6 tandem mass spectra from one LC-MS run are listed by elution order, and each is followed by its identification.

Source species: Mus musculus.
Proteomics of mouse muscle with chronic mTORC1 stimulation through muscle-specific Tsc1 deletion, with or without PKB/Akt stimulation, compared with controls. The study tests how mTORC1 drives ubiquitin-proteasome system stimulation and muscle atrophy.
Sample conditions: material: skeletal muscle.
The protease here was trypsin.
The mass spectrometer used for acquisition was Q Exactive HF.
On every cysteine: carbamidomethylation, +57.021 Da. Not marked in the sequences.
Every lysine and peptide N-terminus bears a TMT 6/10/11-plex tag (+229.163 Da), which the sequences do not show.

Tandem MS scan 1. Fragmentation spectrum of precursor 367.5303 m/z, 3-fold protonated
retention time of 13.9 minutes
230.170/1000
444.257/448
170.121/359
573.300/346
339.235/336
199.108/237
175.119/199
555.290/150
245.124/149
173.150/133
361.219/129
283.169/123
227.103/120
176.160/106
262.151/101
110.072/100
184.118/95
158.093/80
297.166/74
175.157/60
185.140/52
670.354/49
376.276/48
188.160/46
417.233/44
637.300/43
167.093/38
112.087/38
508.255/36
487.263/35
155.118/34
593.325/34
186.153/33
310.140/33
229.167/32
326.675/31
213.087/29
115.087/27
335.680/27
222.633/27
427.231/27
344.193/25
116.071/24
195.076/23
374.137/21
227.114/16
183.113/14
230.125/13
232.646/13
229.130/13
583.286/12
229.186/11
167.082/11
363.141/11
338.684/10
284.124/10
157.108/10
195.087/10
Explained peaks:
y1 +R: 175.119
y2 +S: 262.151
y3 +V: 361.219
y4 +M(ox): 508.255
y5 +E: 637.300
b1 2+ +H: 184.118
b2 2+ +P: 232.646
b3 +E: 593.325
b3 2+: 297.166
y1-H2O: 157.108
y1-NH3: 158.093
y2-NH3: 245.124
y3-NH3: 344.193
y4-CH4SO: 444.257
y5-CH4SO: 573.300
y6-CH4SO: 670.354
a1: 339.235
internal PEM(ox): 374.137
immonium H: 110.072
immonium R-NH3: 112.087
cleaved tag: 230.170
Best candidate: HPEM(ox)VSR
How sure: 0.99
Competing matches: -
Modifications: oxidation on M4
Monoisotopic mass: 1099.5647 Da
Bonds covered: 6 of 6

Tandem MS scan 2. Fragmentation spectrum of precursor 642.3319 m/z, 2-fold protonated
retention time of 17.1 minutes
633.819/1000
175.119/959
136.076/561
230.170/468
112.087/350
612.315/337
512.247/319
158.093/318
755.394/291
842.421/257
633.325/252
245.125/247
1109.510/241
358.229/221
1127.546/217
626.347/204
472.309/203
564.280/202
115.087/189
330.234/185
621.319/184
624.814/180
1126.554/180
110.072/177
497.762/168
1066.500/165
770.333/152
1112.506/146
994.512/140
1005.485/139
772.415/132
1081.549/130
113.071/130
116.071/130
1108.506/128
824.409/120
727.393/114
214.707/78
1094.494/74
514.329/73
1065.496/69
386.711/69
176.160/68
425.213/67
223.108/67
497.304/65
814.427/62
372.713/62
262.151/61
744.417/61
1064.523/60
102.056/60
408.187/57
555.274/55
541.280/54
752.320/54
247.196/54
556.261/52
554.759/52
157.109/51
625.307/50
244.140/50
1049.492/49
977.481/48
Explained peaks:
y1 +R: 175.119
y2 +S: 262.151
y3 +Y: 425.213
y4 +S: 512.247
y6 +EE: 770.333
b1 +Q: 358.229
b2 +R: 514.329
b4 +EE: 772.415
b4 2+: 386.711
b7 2+ +SYS: 555.274
y1-H2O: 157.109
y1-NH3: 158.093
y2-H2O: 244.140
y2-NH3: 245.125
y3-NH3: 408.187
y6-H2O: 752.320
b2-NH3: 497.304
b3-NH3: 626.347
b4-NH3: 755.394
b5-NH3: 842.421
b6-NH3: 1005.485
a1: 330.234
a4: 744.417
parent-H2O 2+: 633.325
parent-NH3 2+: 633.819
immonium E: 102.056
immonium R-NH3: 112.087
immonium Y: 136.076
cleaved tag: 230.170
Best candidate: QREESYSR
How sure: 0.99
Competing matches: -
Modifications: only the fixed ones
Monoisotopic mass: 1282.6469 Da
Bonds covered: 6 of 7

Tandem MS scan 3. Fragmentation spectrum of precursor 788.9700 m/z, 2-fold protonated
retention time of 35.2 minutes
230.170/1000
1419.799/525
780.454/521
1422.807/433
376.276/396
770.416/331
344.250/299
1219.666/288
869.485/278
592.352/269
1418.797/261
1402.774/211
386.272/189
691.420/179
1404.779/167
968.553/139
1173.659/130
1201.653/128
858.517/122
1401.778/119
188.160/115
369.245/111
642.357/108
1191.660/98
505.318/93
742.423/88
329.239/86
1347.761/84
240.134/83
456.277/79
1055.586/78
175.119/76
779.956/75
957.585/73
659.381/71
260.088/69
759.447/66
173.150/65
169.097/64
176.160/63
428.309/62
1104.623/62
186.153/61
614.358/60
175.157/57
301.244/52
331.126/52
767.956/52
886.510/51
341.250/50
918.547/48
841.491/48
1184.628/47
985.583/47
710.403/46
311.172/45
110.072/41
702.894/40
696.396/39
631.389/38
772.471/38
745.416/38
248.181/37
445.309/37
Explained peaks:
y1 +K: 376.276
y2 +E: 505.318
y3 +S: 592.352
y4 +V: 691.420
y6 +QV: 918.547
y7 +W: 1104.623
y8 +S: 1191.660
b1 +R: 386.272
b3 +SW: 659.381
b5 +QV: 886.510
b6 +V: 985.583
b8 +SE: 1201.653
y5-H2O: 772.471
y8-H2O: 1173.659
b2-NH3: 456.277
b3-NH3: 642.357
b4-NH3: 770.416
b5-NH3: 869.485
b6-NH3: 968.553
b7-NH3: 1055.586
b8-NH3: 1184.628
a2: 445.309
a3: 631.389
a5: 858.517
a6: 957.585
parent-H2O 2+: 779.956
parent-NH3 2+: 780.454
cleaved tag: 230.170
Best candidate: RSWQVVSEK
How sure: 0.99
Competing matches: -
Modifications: only the fixed ones
Monoisotopic mass: 1575.9139 Da
Bonds covered: 7 of 8

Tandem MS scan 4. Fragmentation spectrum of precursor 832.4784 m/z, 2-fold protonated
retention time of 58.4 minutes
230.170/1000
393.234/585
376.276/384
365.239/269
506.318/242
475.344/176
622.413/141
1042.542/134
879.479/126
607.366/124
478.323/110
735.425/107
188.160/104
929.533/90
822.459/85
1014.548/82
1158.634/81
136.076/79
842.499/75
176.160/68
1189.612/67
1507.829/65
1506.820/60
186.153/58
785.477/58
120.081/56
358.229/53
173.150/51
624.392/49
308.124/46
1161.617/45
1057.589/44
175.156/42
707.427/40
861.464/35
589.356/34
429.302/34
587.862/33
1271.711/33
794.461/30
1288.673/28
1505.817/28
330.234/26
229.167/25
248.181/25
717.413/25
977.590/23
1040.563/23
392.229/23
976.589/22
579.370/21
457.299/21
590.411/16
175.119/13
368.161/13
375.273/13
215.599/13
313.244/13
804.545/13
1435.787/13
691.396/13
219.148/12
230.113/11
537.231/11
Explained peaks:
y1 +K: 376.276
y2 +V: 475.344
y3 +F: 622.413
y4 +Y: 785.477
y5 +G: 842.499
y6 +S: 929.533
y7 +Q: 1057.589
y8 +T: 1158.634
y9 +I: 1271.711
b1 +Y: 393.234
b2 +I: 506.318
b3 +T: 607.366
b4 +Q: 735.425
b5 +S: 822.459
b6 +G: 879.479
b7 +Y: 1042.542
b8 +F: 1189.612
b9 +V: 1288.673
y7-NH3: 1040.563
b3-H2O: 589.356
b4-H2O: 717.413
b6-H2O: 861.464
a1: 365.239
a2: 478.323
a3: 579.370
a4: 707.427
a5: 794.461
a7: 1014.548
a8: 1161.617
internal TQ: 230.113
internal SGY: 308.124
internal GYF: 368.161
immonium F: 120.081
immonium Y: 136.076
cleaved tag: 230.170
Best candidate: YITQSGYFVK
How sure: 0.99
Competing matches: -
Modifications: only the fixed ones
Monoisotopic mass: 1662.9387 Da
Bonds covered: 9 of 9

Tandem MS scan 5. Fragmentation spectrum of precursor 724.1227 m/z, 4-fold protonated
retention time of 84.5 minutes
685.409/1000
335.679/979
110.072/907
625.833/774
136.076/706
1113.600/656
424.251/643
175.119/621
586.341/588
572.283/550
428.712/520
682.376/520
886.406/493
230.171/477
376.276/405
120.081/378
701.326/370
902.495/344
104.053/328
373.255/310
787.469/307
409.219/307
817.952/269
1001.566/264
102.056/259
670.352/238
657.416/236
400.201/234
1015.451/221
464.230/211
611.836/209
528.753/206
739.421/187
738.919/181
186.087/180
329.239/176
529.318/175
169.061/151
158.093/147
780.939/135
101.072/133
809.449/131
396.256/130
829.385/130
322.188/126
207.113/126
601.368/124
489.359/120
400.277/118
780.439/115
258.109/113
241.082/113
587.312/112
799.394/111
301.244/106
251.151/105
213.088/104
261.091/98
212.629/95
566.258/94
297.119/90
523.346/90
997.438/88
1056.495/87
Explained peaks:
y1 +R: 175.119
y2 +F: 322.188
y3 +S: 409.219
y4 +Y: 572.283
y5 +E: 701.326
y6 +Q: 829.385
y7 +G: 886.406
y8 +E: 1015.451
b1 +V: 329.239
b2 +A: 400.277
b3 +E: 529.318
b4 +G: 586.341
b5 +V: 685.409
b9: 1113.600
b10 2+ +H: 625.833
b11 2+ +L: 682.376
b12 2+ +L: 738.919
b14 2+ +TG: 817.952
y1-NH3: 158.093
y8-H2O: 997.438
b13-H2O 2+: 780.439
a1: 301.244
a5: 657.416
internal GQ: 186.087
internal HL: 251.151
internal QE: 258.109
internal ME: 261.091
internal PTTEH: 566.258
immonium Q: 101.072
immonium E: 102.056
immonium M: 104.053
immonium H: 110.072
immonium F: 120.081
immonium Y: 136.076
cleaved tag: 230.171
b12 2+ M+1: 739.421
b13-H2O 2+ M+1: 780.939
Best candidate: VAEGVPTTEHLLTGLMEGQEYSFR
How sure: 0.99
Competing matches: -
Modifications: only the fixed ones
Monoisotopic mass: 2892.4530 Da
Bonds covered: 18 of 23

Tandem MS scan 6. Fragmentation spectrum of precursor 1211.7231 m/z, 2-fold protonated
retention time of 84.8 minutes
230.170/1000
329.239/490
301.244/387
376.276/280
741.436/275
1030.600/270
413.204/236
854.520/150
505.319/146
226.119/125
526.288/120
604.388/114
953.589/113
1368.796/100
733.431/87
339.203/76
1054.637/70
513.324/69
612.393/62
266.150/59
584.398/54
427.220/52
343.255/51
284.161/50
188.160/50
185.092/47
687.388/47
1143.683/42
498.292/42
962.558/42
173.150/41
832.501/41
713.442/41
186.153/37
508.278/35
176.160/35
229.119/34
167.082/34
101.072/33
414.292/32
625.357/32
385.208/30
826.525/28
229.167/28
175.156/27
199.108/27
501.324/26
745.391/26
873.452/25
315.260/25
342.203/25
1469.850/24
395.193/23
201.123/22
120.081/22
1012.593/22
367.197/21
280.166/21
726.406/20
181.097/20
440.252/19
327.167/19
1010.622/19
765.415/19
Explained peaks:
y1 +K: 376.276
y2 +E: 505.319
y3 +V: 604.388
y4 +E: 733.431
y5 +V: 832.501
y7 +PT: 1030.600
y8 +L: 1143.683
y10 +PQ: 1368.796
y11 +T: 1469.850
b1 +V: 329.239
b3 +PS: 513.324
b4 +V: 612.393
b5 +E: 741.436
b6 +I: 854.520
b7 +V: 953.589
b8 +T: 1054.637
y7-H2O: 1012.593
a1: 301.244
a4: 584.398
a5: 713.442
a6: 826.525
internal PS-H2O: 167.082
internal TP-H2O: 181.097
internal PS: 185.092
internal TP: 199.108
internal VT: 201.123
internal PQ: 226.119
internal VE: 229.119
internal PSV-H2O: 266.150
internal PSV: 284.161
internal TPQ: 327.167
internal PQL: 339.203
internal VEI: 342.203
internal PSVE: 413.204
internal PTVE: 427.220
internal TPQL: 440.252
internal PSVEI: 526.288
internal PSVEIV: 625.357
immonium Q: 101.072
cleaved tag: 230.170
Best candidate: VPSVEIVTPQLPTVEVEK
How sure: 0.99
Competing matches: -
Modifications: only the fixed ones
Monoisotopic mass: 2421.4136 Da
Bonds covered: 14 of 17